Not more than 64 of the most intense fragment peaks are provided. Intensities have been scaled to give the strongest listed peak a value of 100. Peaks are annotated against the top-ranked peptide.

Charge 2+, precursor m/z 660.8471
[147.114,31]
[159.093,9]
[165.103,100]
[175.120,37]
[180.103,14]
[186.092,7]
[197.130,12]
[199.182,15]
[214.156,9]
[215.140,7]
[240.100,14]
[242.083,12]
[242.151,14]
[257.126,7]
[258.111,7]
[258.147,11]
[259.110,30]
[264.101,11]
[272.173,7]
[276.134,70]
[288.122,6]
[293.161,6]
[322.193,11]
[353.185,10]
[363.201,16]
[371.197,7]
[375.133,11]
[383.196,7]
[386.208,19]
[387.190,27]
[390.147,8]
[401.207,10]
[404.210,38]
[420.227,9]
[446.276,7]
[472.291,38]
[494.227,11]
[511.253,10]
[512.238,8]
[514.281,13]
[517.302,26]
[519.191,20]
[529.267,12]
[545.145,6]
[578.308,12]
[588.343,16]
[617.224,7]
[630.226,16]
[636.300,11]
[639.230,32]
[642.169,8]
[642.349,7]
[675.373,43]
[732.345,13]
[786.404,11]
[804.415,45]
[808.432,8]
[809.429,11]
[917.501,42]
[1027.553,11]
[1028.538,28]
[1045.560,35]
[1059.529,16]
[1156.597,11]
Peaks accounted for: 147.114: y1, 214.156: internal QL-28, 240.100: internal QE-18, 242.151: internal QL, 257.126: internal QQ, 258.111: internal QE, 258.147: y2-18, 259.110: b2-17, 276.134: b2, 288.122: internal ESA, 353.185: internal QLE-18, 371.197: internal QLE, 386.208: y3-18, 387.190: y3-17, 401.207: internal LESA, 514.281: y9-18^2, 517.302: y4, 578.308: y10-18^2, 588.343: y5, 675.373: y6, 786.404: y7-18, 804.415: y7, 917.501: y8, 1027.553: y9-18, 1028.538: y9-17, 1045.560: y9, 1156.597: y10-17
What it could be:
#1 FQQLESAIQEK	99%
Formula: C58H93N15O20; Calculated mass: 1319.6721 Da; Error: +5.7 ppm; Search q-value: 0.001; Species: Bombyx mori; Measured neutral mass: 1319.680 Da; Residues whose order the peaks leave open: F1-Q2, I8-E10

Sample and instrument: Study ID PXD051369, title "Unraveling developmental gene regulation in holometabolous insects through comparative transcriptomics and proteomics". This one is from Bombyx mori. The digest was prepared with trypsin. Instrument used: Orbitrap Exploris 480. Fragmentation used: HCD.